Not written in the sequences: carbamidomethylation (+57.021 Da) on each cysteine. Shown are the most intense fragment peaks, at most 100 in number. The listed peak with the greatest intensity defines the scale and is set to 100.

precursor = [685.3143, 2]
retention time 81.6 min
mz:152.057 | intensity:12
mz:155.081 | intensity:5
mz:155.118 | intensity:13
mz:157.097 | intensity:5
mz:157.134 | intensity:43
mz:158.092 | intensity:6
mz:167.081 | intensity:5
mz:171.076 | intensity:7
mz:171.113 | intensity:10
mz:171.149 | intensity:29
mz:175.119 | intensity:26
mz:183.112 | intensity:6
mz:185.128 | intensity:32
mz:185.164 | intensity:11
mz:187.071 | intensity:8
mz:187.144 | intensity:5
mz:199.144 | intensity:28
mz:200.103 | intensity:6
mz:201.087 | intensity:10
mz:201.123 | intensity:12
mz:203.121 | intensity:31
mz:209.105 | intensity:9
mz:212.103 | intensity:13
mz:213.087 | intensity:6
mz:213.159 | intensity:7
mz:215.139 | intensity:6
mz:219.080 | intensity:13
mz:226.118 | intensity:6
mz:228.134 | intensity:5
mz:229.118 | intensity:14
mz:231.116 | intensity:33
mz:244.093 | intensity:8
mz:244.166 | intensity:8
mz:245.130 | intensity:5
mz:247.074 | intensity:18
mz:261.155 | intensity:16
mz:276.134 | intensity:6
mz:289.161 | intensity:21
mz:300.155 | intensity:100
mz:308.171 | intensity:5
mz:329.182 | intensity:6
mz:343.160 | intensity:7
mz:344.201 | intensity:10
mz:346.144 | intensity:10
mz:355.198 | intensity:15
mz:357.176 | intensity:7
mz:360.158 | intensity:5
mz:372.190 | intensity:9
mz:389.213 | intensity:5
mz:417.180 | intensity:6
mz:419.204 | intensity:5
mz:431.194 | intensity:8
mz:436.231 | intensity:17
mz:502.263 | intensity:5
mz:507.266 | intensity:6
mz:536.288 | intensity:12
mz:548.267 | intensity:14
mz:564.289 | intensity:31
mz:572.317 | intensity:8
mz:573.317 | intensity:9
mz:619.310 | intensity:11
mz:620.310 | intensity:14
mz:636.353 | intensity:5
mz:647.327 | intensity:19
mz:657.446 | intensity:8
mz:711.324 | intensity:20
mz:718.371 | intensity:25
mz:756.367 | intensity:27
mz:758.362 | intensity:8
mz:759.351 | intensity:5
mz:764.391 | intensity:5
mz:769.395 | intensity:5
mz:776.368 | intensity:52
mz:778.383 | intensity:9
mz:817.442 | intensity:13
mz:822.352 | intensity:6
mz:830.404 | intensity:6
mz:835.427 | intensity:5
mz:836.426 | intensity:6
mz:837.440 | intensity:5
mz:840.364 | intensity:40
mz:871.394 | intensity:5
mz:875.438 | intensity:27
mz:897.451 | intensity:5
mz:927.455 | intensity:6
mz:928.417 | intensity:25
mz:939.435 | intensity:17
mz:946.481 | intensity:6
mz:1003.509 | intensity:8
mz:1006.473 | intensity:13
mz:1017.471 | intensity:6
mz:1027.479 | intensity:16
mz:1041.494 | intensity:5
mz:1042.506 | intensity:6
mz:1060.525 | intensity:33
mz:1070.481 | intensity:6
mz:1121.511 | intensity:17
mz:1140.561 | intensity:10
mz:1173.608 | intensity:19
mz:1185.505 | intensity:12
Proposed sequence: ALDMVEM(ox)GAFGGR
Estimated confidence: 99%
Runners-up: n/a
Modified residues: oxidation on M7
Matched intensity: 41%
Protein: Spermidine/putrescine import ATP-binding protein PotA (potA, Q5LMU0)
Protein's organism: Ruegeria pomeroyi
Observed mass: 1368.614 Da
Residues whose order the peaks leave open: A1-L2
Peak labels: y1 (175.119), y3 (289.161), y4 (436.231), y5 (507.266), y6 (564.289), y7 (711.324), y8 (840.364), y9 (939.435), y10 (1070.481), y11 (1185.505), b2 (185.128), b3 (300.155), b4 (431.194), y1-NH3 (158.092), y4-NH3 (419.204), y7-CH4SO (647.327), y8-CH4SO (776.368), y8-H2O (822.352), y9-CH4SO (875.438), y10-CH4SO (1006.473), y11-CH4SO (1121.511), b10-CH4SO (1017.471), a2 (157.134), int. GAF (276.134), int. DMV (346.144), int. LDM (360.158)
Further peaks fit a co-eluting peptide: KFDIDPNEGAQAEVFQNK [z=3] - y2 (261.155), y3 (389.213), b5 (619.310), y6 (764.391), b7 (830.404), y7 (835.427)

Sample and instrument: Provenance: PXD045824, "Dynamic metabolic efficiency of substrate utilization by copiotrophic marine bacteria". Species listed for the study: Alteromonas macleodii and Ruegeria pomeroyi DSS-3. Two copiotrophic marine bacteria, Ruegeria pomeroyi DSS-3 and Alteromonas macleodii MIT1002, were grown in batch culture on glucose, acetate, or both at equal carbon equivalents. Growth, uptake, respiration and gene and protein expression were followed through the growth cycle to understand determinants of bacterial growth and carbon use efficiency. Proteomes of biological triplicates were measured by label-free LC-MS/MS. Sample conditions: strain: DSS-3; material: cells; medium: glucose + acetate. Digestion: trypsin. Acquisition was done on Orbitrap Fusion.